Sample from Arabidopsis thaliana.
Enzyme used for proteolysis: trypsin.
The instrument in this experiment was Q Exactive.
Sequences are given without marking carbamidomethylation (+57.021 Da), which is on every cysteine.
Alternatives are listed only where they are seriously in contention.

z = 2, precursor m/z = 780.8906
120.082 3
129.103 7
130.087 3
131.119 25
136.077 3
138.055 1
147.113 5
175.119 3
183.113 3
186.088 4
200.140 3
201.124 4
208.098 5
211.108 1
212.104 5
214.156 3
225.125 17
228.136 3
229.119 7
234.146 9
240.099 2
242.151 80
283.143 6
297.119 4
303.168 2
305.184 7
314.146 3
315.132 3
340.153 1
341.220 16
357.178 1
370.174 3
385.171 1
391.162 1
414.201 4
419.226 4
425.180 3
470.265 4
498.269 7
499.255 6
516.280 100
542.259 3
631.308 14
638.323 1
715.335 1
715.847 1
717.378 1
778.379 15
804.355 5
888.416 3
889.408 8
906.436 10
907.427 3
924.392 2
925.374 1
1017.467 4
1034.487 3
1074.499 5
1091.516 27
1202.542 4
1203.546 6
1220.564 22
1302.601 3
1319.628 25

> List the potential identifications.
LQVEGQQFDPNASK
ID confidence: secure, 99%
Close rivals: none

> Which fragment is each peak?
y5 (516.280), b2 (242.151), y10 (1091.516), y12 (1319.628), y11 (1220.564), b2-NH3 (225.125), b3 (341.220), y7 (778.379), y6 (631.308), y8 (906.436), y2 (234.146), y8-NH3 (889.408), internal VE (229.119), y1-H2O (129.103), y3 (305.184), y5-H2O (498.269), internal PNA (283.143), y11-H2O isotope (1203.546), y5-NH3 (499.255), y1 (147.113), y10-NH3 (1074.499), internal PN (212.104), internal VE-CO (201.124), b4 (470.265), internal EGQ-H2O (297.119), y9-NH3 (1017.467), y11-H2O (1202.542), y4 (419.226), internal GQ (186.088), internal QVEG (414.201), a2 (214.156), internal QV (228.136), internal QV-CO (200.140), imm(F) (120.082), internal PNAS (370.174), y9 (1034.487), internal EGQ (315.132), y12-NH3 (1302.601), y1-NH3 (130.087), internal GQQ (314.146), internal QVE (357.178), b6-NH3 (638.323), internal VE-H2O (211.108), internal QFD (391.162)

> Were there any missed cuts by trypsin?
No missed cleavages.

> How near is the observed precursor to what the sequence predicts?
Compared with the calculated m/z (780.8863), the error amounts to +5.5 ppm.

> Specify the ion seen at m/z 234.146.
That peak, m/z 234.146, is y2: the last 2 residues (SK), charge 1+.